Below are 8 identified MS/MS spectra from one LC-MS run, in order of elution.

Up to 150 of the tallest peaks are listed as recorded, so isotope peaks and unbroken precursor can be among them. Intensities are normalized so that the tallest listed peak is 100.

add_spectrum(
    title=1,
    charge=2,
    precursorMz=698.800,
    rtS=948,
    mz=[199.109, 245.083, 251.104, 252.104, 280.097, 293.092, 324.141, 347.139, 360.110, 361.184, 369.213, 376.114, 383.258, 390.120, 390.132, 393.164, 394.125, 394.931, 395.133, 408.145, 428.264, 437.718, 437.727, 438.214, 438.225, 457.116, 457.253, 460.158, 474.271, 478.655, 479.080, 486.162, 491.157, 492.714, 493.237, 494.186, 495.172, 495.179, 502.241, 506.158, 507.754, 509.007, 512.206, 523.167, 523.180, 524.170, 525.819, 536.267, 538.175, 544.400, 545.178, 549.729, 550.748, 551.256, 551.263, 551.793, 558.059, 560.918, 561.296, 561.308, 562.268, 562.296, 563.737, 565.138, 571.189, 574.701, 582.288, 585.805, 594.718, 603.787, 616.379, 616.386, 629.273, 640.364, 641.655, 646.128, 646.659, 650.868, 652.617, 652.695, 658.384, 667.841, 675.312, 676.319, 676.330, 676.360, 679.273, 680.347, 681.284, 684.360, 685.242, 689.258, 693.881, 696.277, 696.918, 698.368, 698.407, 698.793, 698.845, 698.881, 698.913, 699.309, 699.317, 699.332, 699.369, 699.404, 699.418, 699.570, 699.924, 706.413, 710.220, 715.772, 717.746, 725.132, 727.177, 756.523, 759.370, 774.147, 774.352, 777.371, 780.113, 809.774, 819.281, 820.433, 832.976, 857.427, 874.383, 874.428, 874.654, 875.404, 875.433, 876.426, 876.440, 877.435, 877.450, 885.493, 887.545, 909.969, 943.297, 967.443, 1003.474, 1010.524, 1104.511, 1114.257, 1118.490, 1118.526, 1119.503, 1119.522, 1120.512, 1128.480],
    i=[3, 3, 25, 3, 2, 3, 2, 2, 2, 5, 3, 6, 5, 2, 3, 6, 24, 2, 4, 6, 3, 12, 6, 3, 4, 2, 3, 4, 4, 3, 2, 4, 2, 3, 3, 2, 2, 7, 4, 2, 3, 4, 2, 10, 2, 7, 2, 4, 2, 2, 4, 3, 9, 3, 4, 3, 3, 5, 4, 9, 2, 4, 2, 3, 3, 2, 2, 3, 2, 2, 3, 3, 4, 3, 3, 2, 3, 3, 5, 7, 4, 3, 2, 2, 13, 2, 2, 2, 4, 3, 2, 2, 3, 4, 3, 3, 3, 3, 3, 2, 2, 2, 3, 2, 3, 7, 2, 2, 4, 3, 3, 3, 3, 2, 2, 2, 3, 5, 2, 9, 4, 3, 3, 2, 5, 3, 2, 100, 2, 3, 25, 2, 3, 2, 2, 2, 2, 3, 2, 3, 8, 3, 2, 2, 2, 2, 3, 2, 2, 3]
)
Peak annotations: y3 +DAR = 361.184; y4 +L = 474.271; y5 +S = 561.296; y6 +D = 676.330; y7 +T = 777.371; y8 +P = 874.428; y8 2+ = 437.718; y9 +E = 1003.474; y9 2+ = 502.241; y10 +D = 1118.490; b3 +DYD = 394.125; b4 +E = 523.167; y7-H2O = 759.370; y9-H2O 2+ = 493.237; y10-H2O 2+ = 550.748; b3-H2O = 376.114; a2 = 251.104; a4 = 495.172; internal-PT = 199.109; a2 isotope = 252.104; b4 isotope = 524.170; y8 isotope = 875.433; y8 2nd isotope = 876.440; y8 3rd isotope = 877.435; y8 3rd isotope = 877.450
Hits:
  DYDEPTDSLDAR [firm]
Calculated mass: 1395.5790 Da

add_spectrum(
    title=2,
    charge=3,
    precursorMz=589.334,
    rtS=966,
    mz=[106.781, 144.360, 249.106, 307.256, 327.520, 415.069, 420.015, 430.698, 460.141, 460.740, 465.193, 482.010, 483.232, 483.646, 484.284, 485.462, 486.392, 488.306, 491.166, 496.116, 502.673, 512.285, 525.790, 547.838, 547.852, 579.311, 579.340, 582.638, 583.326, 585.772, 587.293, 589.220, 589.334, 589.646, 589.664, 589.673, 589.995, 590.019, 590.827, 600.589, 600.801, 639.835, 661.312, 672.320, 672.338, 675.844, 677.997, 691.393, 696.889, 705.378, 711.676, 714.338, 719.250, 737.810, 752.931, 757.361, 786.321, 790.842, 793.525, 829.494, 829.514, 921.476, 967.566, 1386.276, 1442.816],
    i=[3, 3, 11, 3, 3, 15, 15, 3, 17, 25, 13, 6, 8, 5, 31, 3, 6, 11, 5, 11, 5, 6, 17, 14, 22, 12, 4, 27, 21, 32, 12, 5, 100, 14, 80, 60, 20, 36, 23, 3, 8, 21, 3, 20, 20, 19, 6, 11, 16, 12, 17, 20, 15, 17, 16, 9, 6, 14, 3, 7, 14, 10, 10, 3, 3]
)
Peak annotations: y4 = 488.306; y7 +IEV = 829.494; y9 2+ +KH = 547.838; b6 = 672.338; b9 2+ +KHI = 525.790; b11 2+ +EV = 639.835; b13 2+ +LI = 752.931; b8-NH3 2+ = 460.740; precursor-H2O 3+ = 583.326; precursor 3+ = 589.334; precursor 3+ isotope = 589.664; precursor 3+ isotope = 589.673; precursor 3+ 2nd isotope = 589.995
Hits:
  RTTPTDKHIEVLIDK [good]
Calculated mass: 1764.9734 Da

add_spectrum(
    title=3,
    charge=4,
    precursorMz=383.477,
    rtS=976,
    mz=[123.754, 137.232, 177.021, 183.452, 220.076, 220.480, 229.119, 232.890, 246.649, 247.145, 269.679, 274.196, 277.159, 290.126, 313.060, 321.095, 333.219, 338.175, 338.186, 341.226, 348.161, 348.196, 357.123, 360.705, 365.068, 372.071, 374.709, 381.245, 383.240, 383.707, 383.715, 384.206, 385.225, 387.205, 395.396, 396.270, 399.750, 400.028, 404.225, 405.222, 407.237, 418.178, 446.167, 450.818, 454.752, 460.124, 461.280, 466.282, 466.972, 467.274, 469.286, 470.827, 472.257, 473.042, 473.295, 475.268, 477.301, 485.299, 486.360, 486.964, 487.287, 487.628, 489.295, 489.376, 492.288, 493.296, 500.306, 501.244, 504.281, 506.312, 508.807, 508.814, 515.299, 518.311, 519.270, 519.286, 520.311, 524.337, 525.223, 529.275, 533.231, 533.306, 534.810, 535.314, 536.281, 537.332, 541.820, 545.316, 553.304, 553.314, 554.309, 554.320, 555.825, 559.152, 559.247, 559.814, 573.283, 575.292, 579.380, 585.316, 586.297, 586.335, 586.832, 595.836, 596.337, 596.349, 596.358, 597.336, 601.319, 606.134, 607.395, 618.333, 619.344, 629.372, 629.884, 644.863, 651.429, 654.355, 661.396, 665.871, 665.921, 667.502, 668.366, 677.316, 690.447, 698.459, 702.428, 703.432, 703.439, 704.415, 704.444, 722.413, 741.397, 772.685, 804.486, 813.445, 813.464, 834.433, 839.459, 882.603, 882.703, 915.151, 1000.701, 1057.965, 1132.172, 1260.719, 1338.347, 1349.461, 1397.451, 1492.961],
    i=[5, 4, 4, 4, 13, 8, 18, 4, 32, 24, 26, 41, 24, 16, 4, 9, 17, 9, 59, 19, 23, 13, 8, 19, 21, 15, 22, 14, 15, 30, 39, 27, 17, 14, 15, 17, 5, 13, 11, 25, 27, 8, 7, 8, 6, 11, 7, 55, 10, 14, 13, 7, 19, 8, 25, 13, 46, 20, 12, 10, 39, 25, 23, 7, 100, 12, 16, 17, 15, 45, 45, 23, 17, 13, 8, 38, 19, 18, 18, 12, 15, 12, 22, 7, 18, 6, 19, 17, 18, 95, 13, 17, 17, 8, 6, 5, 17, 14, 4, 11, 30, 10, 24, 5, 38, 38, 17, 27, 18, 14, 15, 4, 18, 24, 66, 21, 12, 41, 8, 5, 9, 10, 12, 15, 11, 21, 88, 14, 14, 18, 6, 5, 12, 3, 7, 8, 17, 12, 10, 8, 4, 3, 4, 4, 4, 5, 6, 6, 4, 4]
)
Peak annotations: y4 = 492.288; y4 2+ = 246.649; y6 +PI = 702.428; y9 2+ +TGR = 508.807; y11 2+ +SS = 595.836; y13 3+ +LR = 487.287; b3 +ALR = 341.226; b5 +SS = 515.299; b8 3+ +TGR = 277.159; b10 2+ +PI = 520.311; b11 2+ +A = 555.825; y3-NH3 = 404.225; y4-NH3 = 475.268; y11-H2O 2+ = 586.832; b9-H2O 2+ = 454.752; y6 isotope = 703.432
Hits:
  ALRSSTGRPIAFVR [good]
Calculated mass: 1529.8790 Da

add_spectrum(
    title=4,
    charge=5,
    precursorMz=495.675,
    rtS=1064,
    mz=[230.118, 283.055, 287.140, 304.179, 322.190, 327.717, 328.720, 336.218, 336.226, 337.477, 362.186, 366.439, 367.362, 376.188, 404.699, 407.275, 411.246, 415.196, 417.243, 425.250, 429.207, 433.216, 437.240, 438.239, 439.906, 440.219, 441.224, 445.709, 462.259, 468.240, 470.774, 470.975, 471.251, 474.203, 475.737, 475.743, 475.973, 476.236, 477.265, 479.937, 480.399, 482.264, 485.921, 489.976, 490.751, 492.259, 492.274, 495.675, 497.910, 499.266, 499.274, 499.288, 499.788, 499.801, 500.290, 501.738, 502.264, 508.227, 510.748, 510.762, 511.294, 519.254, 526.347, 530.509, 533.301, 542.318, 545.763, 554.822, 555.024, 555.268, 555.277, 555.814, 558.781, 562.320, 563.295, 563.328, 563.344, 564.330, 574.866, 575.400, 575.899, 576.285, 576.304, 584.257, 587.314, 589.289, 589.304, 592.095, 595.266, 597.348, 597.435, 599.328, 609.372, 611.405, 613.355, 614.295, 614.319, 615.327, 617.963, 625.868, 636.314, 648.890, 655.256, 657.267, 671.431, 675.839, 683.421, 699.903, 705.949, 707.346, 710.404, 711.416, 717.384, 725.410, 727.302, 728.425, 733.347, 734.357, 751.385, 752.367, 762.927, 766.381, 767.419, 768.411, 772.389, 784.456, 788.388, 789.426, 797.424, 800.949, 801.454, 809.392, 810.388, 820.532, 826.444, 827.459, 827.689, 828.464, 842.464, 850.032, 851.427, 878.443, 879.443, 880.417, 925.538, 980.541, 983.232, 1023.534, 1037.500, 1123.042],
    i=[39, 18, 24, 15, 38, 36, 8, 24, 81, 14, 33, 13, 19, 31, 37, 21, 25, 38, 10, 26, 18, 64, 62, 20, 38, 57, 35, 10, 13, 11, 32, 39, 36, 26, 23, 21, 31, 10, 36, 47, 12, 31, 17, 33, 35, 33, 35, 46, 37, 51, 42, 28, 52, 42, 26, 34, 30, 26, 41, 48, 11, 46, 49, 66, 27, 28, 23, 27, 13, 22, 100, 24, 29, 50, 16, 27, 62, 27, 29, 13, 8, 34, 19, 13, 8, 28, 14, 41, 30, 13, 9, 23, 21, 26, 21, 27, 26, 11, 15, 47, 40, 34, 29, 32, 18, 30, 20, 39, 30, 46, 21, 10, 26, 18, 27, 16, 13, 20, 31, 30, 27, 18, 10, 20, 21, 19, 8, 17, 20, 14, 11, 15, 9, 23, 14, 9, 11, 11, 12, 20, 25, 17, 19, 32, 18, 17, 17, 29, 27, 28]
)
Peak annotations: y5 = 671.431; y5 2+ = 336.218; y8 2+ +PGD = 470.774; y9 2+ +G = 499.274; y15 2+ = 762.927; b2 +[Acetyl]-MI = 287.140; b5 +RNG = 614.319; b6 +H = 751.385; b6 2+ = 376.188; b7 2+ +G = 404.699; b8 +A = 879.443; b8 2+ = 440.219; b9 2+ +A = 475.737; b10 +S = 1037.500; b10 2+ = 519.254; b23 3+ = 767.419; y4-NH3 = 526.347; y7-NH3 = 826.444; y8-NH3 2+ = 462.259; y9-NH3 = 980.541; y10-NH3 2+ = 554.822; y14-H2O 2+ = 710.404; b6-H2O = 733.347; b6-NH3 = 734.357; b10-NH3 2+ = 510.748; b11-H2O 2+ = 545.763; precursor-NH3 5+ = 492.259; b9 2+ isotope = 476.236; b5 isotope = 615.327
Hits:
  [Acetyl]-MIRNGHGAASAAGLKGPGDQRIVR [good]
Calculated mass: 2473.3084 Da

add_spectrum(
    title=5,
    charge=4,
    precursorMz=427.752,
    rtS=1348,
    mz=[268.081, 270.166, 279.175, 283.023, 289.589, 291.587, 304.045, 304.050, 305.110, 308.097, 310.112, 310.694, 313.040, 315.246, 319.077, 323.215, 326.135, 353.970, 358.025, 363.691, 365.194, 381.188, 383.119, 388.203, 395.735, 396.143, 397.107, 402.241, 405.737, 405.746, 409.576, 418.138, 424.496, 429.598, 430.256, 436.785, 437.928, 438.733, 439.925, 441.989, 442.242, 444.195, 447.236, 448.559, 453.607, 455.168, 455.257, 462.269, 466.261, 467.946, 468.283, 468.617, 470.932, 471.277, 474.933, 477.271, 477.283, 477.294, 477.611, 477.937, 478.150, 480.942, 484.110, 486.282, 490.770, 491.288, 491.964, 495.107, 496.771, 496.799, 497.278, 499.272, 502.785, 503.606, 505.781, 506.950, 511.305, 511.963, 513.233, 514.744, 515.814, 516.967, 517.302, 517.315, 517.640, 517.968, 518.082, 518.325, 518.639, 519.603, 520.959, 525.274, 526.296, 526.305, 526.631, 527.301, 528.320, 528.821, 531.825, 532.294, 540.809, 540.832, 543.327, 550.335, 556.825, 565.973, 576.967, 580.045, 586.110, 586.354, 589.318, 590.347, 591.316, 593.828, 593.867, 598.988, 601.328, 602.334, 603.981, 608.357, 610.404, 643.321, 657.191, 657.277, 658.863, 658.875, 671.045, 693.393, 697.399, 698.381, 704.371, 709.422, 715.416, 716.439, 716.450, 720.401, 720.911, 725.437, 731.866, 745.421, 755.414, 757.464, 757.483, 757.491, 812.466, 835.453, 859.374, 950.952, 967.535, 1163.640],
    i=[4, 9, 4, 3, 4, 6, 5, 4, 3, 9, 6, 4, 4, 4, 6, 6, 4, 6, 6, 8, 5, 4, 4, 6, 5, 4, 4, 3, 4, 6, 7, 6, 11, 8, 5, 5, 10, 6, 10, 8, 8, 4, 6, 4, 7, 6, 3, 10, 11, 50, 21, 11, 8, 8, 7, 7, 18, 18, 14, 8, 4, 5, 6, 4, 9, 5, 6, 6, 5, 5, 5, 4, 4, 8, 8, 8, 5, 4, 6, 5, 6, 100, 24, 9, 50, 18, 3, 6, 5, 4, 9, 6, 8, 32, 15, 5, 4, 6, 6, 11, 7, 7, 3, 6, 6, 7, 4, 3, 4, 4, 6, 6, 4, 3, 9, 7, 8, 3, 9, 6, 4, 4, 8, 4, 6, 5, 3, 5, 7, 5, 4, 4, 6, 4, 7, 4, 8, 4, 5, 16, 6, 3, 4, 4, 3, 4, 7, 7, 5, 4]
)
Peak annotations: y6 = 716.450; b5 2+ = 310.694; b8 2+ +GDT = 447.236; b9 2+ +V = 496.771; b10 2+ +A = 532.294; b12 2+ +RP = 658.863; b13 2+ +L = 715.416; b13 3+ = 477.271; b14 3+ +F = 526.296; b7-NH3 2+ = 388.203; b8-NH3 2+ = 438.733; b11-H2O 2+ = 601.328
Hits:
  RAHVRGDTVARPLFL [good]
Calculated mass: 1706.9693 Da

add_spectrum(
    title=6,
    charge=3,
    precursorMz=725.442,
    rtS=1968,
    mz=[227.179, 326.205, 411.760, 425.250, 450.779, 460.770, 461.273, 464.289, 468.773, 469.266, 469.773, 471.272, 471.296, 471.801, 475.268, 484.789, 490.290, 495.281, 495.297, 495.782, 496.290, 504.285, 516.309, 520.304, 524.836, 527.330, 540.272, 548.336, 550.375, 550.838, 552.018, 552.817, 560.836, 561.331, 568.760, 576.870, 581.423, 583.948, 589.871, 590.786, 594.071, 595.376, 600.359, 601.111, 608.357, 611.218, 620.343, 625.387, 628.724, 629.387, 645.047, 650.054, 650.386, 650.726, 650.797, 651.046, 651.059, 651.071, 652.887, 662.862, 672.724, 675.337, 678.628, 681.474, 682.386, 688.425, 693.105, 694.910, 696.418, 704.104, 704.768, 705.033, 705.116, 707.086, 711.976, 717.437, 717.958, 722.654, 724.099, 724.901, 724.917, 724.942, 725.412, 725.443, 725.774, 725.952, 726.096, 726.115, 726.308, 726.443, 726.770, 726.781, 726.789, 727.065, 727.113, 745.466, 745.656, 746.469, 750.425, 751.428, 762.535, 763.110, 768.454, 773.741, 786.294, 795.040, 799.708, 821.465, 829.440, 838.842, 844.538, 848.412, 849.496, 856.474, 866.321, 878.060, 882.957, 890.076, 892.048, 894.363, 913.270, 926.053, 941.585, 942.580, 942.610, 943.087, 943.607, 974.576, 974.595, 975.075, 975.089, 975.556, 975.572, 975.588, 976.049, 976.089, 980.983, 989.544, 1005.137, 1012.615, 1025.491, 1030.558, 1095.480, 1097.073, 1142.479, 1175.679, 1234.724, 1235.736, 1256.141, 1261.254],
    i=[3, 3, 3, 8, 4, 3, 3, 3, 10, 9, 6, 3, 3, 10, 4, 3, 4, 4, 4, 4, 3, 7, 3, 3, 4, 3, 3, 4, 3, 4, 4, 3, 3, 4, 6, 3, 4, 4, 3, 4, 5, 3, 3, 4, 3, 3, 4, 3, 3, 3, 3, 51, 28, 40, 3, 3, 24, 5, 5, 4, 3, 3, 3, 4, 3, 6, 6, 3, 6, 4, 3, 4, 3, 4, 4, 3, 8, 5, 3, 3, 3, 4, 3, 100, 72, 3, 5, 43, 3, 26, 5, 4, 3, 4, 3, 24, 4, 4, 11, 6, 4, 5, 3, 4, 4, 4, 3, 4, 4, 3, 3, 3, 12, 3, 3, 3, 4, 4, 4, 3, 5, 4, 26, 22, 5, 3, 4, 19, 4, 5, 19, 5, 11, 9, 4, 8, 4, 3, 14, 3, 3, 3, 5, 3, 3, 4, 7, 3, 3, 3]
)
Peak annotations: y6 = 745.466; y7 +V = 844.538; y8 +P = 941.585; y8 2+ = 471.296; y9 +A = 1012.615; y18 2+ = 926.053; y19 2+ +P = 974.576; y19 3+ = 650.054; b2 +LI = 227.179; b18 2+ = 892.048; b20 2+ +LL = 1005.137; y19-CH4SO 2+ = 942.580; b7-NH3 = 688.425; b13-H2O 2+ = 608.357; precursor 3+ = 725.443; y19 3+ isotope = 650.386; y19 3+ 2nd isotope = 650.726; y19 3+ 3rd isotope = 651.059; precursor 3+ isotope = 725.774; precursor 3+ 2nd isotope = 726.115; precursor 3+ 3rd isotope = 726.443; y6 isotope = 746.469; y19-CH4SO 2+ isotope = 943.087; y19 2+ isotope = 975.075; y19 2+ 2nd isotope = 975.572
Hits:
  LIPAPRGTGIVSAPVPKKLLM[Oxidation] [good]
Calculated mass: 2173.3021 Da

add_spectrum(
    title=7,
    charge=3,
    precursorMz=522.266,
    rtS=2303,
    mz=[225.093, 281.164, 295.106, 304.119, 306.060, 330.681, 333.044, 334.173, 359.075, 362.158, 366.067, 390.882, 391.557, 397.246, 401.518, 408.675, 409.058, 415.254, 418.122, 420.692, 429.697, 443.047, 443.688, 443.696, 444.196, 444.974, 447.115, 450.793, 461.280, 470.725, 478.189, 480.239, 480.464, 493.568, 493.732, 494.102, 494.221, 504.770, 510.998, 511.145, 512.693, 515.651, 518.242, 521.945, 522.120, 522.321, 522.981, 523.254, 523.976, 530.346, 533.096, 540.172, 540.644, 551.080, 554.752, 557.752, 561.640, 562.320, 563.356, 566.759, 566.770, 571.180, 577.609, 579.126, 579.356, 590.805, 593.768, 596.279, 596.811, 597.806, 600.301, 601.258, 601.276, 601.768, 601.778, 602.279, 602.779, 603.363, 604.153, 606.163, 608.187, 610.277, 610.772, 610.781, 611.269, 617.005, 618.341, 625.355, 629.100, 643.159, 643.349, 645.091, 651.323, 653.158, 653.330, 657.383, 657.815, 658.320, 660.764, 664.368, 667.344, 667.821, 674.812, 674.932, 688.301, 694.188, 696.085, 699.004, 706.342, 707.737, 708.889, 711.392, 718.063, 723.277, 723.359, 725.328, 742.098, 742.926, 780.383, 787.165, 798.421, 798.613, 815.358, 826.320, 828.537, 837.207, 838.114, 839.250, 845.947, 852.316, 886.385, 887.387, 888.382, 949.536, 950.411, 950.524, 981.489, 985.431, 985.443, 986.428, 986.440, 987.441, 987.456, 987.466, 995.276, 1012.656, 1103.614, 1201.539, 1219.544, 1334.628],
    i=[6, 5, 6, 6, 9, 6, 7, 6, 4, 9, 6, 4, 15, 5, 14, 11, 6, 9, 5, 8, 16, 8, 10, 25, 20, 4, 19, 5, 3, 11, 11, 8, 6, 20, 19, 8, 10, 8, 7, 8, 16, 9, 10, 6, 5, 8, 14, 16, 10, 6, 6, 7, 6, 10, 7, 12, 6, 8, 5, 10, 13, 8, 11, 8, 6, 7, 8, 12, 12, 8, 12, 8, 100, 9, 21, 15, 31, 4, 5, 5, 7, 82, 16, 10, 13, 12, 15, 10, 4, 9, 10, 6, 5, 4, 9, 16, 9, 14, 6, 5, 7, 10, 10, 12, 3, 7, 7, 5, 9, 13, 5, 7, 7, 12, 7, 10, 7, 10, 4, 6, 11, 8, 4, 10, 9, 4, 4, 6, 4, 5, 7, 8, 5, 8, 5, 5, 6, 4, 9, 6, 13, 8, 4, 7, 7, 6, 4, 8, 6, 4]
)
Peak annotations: b7 2+ = 362.158; b8 +Y = 886.385; b8 2+ = 443.696; b9 +V = 985.443; b10 2+ +F = 566.759; b11 +S = 1219.544; b11 2+ = 610.277; b13 2+ +LL = 723.359; y4-H2O = 415.254; y5-H2O = 562.320; b10-H2O 2+ = 557.752; b11-H2O = 1201.539; b11-H2O 2+ = 601.276; b11-NH3 2+ = 601.768; b12-H2O 2+ = 657.815; internal-VFS = 334.173; b8 2+ isotope = 444.196; b11-H2O 2+ isotope = 601.778; b11-H2O 2+ 2nd isotope = 602.279; b11 2+ isotope = 610.781; b8 isotope = 887.387; b8 2nd isotope = 888.382
Hits:
  ARHGGEDYVFSLLT [good]
Calculated mass: 1563.7682 Da

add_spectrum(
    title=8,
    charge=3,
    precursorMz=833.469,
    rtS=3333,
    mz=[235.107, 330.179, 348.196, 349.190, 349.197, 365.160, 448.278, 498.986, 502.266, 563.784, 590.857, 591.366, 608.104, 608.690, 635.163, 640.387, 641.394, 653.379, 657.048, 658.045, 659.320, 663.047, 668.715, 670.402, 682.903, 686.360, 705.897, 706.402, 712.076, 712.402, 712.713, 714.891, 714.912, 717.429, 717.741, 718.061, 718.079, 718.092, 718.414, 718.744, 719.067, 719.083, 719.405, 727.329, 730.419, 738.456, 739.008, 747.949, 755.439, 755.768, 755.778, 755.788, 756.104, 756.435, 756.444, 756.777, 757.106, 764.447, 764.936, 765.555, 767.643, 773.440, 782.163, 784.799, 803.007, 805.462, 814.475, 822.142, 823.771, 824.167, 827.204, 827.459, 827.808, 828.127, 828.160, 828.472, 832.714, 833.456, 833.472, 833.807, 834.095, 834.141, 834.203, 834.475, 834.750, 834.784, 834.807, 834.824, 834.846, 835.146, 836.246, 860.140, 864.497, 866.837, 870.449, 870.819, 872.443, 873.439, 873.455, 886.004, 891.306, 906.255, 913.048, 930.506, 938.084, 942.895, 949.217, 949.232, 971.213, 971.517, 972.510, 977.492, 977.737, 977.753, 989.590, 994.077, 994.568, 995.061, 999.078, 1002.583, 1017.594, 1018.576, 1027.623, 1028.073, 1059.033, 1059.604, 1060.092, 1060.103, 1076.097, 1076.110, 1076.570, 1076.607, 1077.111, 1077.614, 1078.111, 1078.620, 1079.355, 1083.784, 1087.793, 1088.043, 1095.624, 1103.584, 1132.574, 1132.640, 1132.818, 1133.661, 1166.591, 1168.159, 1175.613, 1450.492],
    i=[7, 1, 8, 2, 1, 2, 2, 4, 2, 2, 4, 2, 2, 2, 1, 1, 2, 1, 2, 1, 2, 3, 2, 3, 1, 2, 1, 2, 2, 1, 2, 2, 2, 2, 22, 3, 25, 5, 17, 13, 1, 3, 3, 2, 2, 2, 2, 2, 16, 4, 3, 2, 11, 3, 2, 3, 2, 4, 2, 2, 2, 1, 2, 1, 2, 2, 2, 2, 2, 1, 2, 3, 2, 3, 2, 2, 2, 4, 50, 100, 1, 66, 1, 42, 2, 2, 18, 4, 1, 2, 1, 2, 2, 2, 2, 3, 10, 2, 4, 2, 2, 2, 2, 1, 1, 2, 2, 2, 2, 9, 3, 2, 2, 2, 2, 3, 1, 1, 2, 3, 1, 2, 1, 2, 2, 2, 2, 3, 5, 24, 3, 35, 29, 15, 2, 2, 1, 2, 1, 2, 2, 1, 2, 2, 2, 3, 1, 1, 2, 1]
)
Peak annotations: y7 = 872.443; y8 +V = 971.517; y16 2+ = 999.078; y18 2+ +PG = 1076.110; y18 3+ = 717.741; y19 2+ +L = 1132.640; b2 +SF = 235.107; b3 +L = 348.196; b5 +PG = 502.266; b9 = 1017.594; b12 2+ +PKW = 714.912; b13 2+ +V = 764.447; b15 2+ +VT = 864.497; b17 2+ +LY = 1002.583; b18 2+ +N = 1059.604; y17-H2O 2+ = 1018.576; b3-H2O = 330.179; b12-H2O 2+ = 705.897; b12-NH3 2+ = 706.402; b13-H2O 2+ = 755.439; b14-NH3 2+ = 805.462; b17-NH3 2+ = 994.077; a9 = 989.590; precursor-H2O 3+ = 827.459; precursor 3+ = 833.472; internal-PGFLRV = 670.402; b3 isotope = 349.197; y18 3+ isotope = 718.079; y18 3+ 2nd isotope = 718.414; y18 3+ 3rd isotope = 718.744; precursor 3+ isotope = 833.807; precursor 3+ 2nd isotope = 834.141; precursor 3+ 3rd isotope = 834.475; y7 isotope = 873.439; b18 2+ isotope = 1060.103; y18 2+ isotope = 1076.607; y18 2+ 2nd isotope = 1077.111; y18 2+ 3rd isotope = 1077.614
Hits:
  SFLPGFLRVPKWVVTLYNSKF [good]
Calculated mass: 2497.3886 Da

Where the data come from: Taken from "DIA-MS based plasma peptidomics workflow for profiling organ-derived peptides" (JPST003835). In terms of species, the sample is from Mus musculus. Recorded for this sample: material: liver; extract: endogenous peptide extract. The peptides were not produced by a protease digestion step. Acquisition was done on timsTOF HT.